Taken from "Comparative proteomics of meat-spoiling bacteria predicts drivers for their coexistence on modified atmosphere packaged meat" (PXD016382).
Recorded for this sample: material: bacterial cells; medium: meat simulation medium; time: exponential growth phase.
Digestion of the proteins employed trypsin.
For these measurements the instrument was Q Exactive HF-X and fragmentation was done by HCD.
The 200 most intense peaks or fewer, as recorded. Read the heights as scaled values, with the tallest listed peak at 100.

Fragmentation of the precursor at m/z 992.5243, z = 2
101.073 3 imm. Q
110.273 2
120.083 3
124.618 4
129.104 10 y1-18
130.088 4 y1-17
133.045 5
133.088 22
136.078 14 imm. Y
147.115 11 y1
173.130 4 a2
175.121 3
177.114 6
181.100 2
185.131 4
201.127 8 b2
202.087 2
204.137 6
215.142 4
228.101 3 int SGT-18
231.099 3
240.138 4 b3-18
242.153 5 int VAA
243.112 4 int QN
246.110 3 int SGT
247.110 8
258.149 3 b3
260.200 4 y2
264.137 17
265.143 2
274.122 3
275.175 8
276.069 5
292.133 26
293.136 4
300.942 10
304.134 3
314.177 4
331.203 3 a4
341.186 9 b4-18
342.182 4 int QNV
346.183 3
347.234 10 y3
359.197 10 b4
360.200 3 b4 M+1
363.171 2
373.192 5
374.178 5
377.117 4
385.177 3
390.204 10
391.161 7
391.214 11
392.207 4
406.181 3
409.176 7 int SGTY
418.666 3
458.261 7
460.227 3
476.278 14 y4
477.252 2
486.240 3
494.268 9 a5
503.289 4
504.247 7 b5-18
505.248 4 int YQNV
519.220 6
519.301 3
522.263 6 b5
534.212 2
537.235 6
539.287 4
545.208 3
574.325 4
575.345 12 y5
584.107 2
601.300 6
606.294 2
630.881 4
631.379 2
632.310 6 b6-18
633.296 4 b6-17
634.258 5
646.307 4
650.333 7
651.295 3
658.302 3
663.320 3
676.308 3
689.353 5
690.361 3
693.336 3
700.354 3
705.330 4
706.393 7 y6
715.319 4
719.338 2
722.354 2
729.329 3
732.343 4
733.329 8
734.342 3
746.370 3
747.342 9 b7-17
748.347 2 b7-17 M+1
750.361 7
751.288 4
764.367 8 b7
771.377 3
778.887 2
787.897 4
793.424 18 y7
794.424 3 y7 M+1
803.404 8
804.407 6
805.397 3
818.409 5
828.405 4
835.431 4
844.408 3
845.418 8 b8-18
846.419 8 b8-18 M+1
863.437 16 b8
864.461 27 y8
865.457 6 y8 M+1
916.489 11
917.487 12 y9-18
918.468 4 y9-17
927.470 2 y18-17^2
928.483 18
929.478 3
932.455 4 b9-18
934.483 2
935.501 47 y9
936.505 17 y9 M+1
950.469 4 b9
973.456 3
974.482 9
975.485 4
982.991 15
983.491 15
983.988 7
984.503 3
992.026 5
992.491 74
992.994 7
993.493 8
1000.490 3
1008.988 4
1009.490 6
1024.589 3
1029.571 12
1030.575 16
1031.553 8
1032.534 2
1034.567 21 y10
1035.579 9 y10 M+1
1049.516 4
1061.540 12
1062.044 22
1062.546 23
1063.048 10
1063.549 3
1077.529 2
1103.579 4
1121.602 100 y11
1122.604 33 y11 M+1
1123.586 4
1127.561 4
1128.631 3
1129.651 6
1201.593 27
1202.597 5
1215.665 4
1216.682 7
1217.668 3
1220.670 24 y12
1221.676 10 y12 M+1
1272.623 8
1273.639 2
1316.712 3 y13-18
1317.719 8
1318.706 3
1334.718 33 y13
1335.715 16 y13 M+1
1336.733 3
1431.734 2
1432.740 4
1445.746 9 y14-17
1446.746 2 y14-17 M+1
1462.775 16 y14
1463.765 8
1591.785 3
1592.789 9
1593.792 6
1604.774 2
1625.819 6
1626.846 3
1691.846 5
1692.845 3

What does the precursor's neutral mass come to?
1983.034 Da, the result of (m/z minus 1.00728) times 2.

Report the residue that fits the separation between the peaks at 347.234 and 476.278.
The gap amounts to 129.044; the matching residue is glutamate (E) at residue mass 129.043.

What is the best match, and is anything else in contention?
ISGTYQNVSVAASMVESIK
Probability correct: 0.99
Probably mixed in: QYVC[Carbamidomethyl]DTSVILNDALDAGK/2 at m/z 991.49, with 204.137 y2, 275.175 y3, 292.133 b2, 390.204 y4, 503.289 y5, 574.325 y6, 689.353 y7, 803.404 y8, 916.489 y9, 1029.571 y10, 1591.785 y15, 1592.789 b14